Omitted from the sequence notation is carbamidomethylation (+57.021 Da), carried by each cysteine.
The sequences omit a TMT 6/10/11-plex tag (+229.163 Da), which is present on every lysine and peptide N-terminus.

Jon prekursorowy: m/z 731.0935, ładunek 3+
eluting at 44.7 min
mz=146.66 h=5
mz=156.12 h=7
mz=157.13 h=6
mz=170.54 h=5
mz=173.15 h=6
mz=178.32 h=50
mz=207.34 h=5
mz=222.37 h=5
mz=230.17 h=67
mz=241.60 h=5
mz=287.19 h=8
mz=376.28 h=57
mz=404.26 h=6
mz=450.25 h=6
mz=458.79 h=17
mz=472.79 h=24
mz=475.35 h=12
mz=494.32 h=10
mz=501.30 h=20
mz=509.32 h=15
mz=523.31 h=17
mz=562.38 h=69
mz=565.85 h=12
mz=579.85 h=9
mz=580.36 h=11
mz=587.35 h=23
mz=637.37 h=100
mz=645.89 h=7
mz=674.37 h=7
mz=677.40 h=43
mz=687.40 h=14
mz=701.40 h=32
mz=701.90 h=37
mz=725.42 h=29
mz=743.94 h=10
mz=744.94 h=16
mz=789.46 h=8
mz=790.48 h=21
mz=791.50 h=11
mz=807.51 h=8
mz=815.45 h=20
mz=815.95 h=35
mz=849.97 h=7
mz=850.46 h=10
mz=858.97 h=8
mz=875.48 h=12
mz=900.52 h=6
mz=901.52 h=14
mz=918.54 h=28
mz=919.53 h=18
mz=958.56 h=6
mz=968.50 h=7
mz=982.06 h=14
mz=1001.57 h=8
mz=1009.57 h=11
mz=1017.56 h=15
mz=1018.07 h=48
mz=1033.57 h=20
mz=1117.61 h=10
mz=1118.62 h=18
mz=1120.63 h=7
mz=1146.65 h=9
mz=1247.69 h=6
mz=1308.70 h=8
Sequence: GYKHTLN[Deamidated]QIDSVK
Est. probability: 99%
Modified residues: deamidation on N7 | Molecular formula: C90[13C]12H166N21[15N]3O28 | Theoretical neutral mass: 2190.2617 Da | Error: -1.4 ppm | Intensity explained: 61% | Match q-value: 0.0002 | Protein: Alpha-2-HS-glycoprotein (AHSG, P12763) | Position in protein: 55-67
Peak identities:
mz=146.66 h=5 id=n/a
mz=156.12 h=7 id=n/a
mz=157.13 h=6 id=n/a
mz=170.54 h=5 id=n/a
mz=173.15 h=6 id=n/a
mz=178.32 h=50 id=n/a
mz=207.34 h=5 id=n/a
mz=222.37 h=5 id=n/a
mz=230.17 h=67 id=whole tag
mz=241.60 h=5 id=n/a
mz=287.19 h=8 id=b1
mz=376.28 h=57 id=y1
mz=404.26 h=6 id=b3(2+)
mz=450.25 h=6 id=n/a
mz=458.79 h=17 id=n/a
mz=472.79 h=24 id=b4(2+)
mz=475.35 h=12 id=y2
mz=494.32 h=10 id=n/a
mz=501.30 h=20 id=n/a
mz=509.32 h=15 id=n/a
mz=523.31 h=17 id=b5(2+)
mz=562.38 h=69 id=y3
mz=565.85 h=12 id=n/a
mz=579.85 h=9 id=b6(2+)
mz=580.36 h=11 id=b6(2+) isotope
mz=587.35 h=23 id=n/a
mz=637.37 h=100 id=b7(2+)
mz=645.89 h=7 id=n/a
mz=674.37 h=7 id=n/a
mz=677.40 h=43 id=y4
mz=687.40 h=14 id=n/a
mz=701.40 h=32 id=b8(2+)
mz=701.90 h=37 id=b8(2+) isotope
mz=725.42 h=29 id=prec-17(3+)
mz=743.94 h=10 id=n/a
mz=744.94 h=16 id=n/a
mz=789.46 h=8 id=n/a
mz=790.48 h=21 id=y5
mz=791.50 h=11 id=n/a
mz=807.51 h=8 id=b3
mz=815.45 h=20 id=b10(2+)
mz=815.95 h=35 id=b10(2+) isotope
mz=849.97 h=7 id=b11-18(2+)
mz=850.46 h=10 id=b11-17(2+)
mz=858.97 h=8 id=b11(2+)
mz=875.48 h=12 id=n/a
mz=900.52 h=6 id=y6-18
mz=901.52 h=14 id=y6-17
mz=918.54 h=28 id=y6
mz=919.53 h=18 id=n/a
mz=958.56 h=6 id=n/a
mz=968.50 h=7 id=n/a
mz=982.06 h=14 id=n/a
mz=1001.57 h=8 id=n/a
mz=1009.57 h=11 id=n/a
mz=1017.56 h=15 id=n/a
mz=1018.07 h=48 id=n/a
mz=1033.57 h=20 id=y7
mz=1117.61 h=10 id=n/a
mz=1118.62 h=18 id=n/a
mz=1120.63 h=7 id=n/a
mz=1146.65 h=9 id=y8
mz=1247.69 h=6 id=y9
mz=1308.70 h=8 id=n/a

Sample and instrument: Source species: Homo sapiens. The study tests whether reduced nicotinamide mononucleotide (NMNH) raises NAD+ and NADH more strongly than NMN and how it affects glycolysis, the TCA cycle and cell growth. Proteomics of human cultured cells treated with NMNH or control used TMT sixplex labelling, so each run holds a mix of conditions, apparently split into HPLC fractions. The sample: material: cultured cells. The peptides come from proteins digested with trypsin. Setup: Orbitrap Fusion Lumos, HCD.